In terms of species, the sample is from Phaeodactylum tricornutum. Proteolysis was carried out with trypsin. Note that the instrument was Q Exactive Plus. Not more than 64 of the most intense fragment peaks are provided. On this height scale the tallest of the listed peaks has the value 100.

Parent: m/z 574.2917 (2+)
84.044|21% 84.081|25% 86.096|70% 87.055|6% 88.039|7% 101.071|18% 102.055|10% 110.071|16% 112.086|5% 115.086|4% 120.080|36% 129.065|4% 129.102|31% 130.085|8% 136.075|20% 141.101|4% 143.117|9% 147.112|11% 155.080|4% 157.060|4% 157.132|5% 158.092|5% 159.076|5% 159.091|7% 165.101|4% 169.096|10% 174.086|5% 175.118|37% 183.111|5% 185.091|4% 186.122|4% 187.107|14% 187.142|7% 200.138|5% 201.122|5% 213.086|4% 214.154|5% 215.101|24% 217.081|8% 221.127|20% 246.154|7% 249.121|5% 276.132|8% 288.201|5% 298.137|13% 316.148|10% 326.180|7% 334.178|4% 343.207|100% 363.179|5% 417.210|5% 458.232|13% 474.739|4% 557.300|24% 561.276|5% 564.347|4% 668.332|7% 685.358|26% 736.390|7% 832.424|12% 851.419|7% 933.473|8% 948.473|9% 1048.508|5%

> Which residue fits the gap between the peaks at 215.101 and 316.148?
Observed 101.047, residue mass 101.048, matched to threonine (T).

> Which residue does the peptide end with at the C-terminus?
R = arginine.

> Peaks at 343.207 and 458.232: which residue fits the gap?
With a residue mass of 115.027, aspartate (D) matches the gap of 115.025.

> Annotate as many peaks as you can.
immonium Q-NH3 at 84.044, immonium D at 88.039, immonium Q at 101.071, immonium R-NH3 at 112.086, immonium F at 120.080, PA-CO internal at 141.101, y1-NH3 at 158.092, PA internal at 169.096, y1 at 175.118, DP-CO internal at 185.091, a2 at 187.107, DP internal at 213.086, b2 at 215.101, DT internal at 217.081, TF-CO internal at 221.127, y2 at 246.154, TF internal at 249.121, FQ internal at 276.132, b3-H2O at 298.137, b3 at 316.148, y3-NH3 at 326.180, y6-H2O 2+ at 334.178, y3 at 343.207, y4 at 458.232, y5 at 557.300, y6-NH3 at 668.332, y6 at 685.358, y7 at 832.424, y8 at 933.473, y9 at 1048.508

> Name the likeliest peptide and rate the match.
1) VDTFQVDPAR, probability 99%

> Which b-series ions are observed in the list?
b2 and b3.

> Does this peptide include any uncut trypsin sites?
Missed cleavages: none.